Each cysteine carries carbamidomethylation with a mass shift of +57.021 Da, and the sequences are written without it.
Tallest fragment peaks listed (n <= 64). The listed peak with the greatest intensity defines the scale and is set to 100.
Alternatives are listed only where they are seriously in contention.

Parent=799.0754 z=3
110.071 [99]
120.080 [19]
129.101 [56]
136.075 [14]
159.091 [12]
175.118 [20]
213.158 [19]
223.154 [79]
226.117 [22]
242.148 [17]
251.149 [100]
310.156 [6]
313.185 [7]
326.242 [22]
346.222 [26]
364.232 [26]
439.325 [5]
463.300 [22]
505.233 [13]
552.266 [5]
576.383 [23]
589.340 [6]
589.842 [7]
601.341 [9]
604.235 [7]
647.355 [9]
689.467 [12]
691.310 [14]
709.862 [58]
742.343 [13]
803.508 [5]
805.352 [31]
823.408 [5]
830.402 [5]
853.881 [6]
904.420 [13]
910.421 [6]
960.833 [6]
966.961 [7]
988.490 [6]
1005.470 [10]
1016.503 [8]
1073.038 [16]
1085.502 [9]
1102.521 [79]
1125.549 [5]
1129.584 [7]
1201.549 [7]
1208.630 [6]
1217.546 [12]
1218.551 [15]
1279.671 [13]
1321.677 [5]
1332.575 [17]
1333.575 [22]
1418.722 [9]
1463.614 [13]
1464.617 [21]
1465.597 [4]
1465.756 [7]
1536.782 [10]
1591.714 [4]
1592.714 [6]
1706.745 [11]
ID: HLIVLIN(+0.98)KMDDPTVNWSNER
Confidence: 70%
Not ruled out: HLIVLINKMDDPTVNWSNER via the M+1 peak [5%]
Either deamidation, or the instrument picked a heavier isotope.
Fragment matches (first sequence): 175.118 (y1), 505.233 (y4), 691.310 (y5), 805.352 (y6), 904.420 (y7), 1005.470 (y8), 1102.521 (y9), 1217.546 (y10), 1332.575 (y11), 1463.614 (y12), 1591.714 (y13), 1706.745 (y14), 853.881 (y14^2), 910.421 (y15^2), 966.961 (y16^2), 1016.503 (y17^2), 1073.038 (y18^2), 1129.584 (y19^2), 251.149 (b2), 364.232 (b3), 463.300 (b4), 576.383 (b5), 689.467 (b6), 589.842 (b10^2), 647.355 (b11^2), 1085.502 (y9-17), 346.222 (b3-18), 223.154 (a2), 213.158 (internal IV), 326.242 (internal LIV), 439.325 (internal LIVL), 110.071 (imm H), 159.091 (imm W), 1218.551 (y10 M+1), 1333.575 (y11 M+1), 1464.617 (y12 M+1), 1592.714 (y13 M+1)

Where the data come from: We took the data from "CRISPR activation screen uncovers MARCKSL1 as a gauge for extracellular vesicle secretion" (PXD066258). The analysed material came from Homo sapiens. The study asks how cells balance plasma membrane budding and late endosome fusion in extracellular vesicle release, following up a CRISPRa screen that identified MARCKSL1 as a regulator of CD63 surface display. These runs are gel bands from TurboID proximity biotinylation pull-downs used to find MARCKSL1 interaction partners in human cells. Digestion of the proteins employed trypsin. Tandem mass spectra were obtained by HCD.